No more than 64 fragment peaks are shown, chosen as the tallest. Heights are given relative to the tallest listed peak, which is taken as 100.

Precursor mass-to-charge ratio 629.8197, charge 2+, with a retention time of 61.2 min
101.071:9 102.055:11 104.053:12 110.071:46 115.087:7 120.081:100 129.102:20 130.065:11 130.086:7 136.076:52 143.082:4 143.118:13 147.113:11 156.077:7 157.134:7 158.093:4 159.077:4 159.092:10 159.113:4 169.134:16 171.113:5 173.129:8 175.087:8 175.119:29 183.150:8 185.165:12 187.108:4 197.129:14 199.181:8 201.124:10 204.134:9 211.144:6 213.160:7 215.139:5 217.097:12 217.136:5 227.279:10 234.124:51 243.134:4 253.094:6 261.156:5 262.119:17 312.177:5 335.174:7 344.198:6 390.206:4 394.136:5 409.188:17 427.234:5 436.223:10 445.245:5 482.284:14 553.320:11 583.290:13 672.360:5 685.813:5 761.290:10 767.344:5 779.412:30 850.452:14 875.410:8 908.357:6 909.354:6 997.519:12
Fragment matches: Imm-M (104.053); Imm-F (120.081); y1-H2O (129.102); y1-NH3 (130.086); y1 (147.113); y2-NH3 (187.108); y2 (204.134); a2 (234.124); b2 (262.119); y3 (335.174); int(PVF) (344.198); y7++ (390.206); b3 (409.188); y4 (436.223); int(PVFT) (445.245); y5 (583.290); y7 (779.412); y8 (850.452); y9 (997.519)
Call: NFFAPVFTMGK
Assignment confidence: secure, 99%
Modified residues: none
Monoisotopic mass: 1257.6216 Da
Mass error: +2.6 ppm
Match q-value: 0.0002
Measured neutral mass: 1257.625 Da
Cleavage: one end was not made by the enzyme
Order not fixed by the main ion series: N1-F2, P5-V6

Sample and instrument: Proteins were cut into peptides with trypsin. Fragmentation: HCD.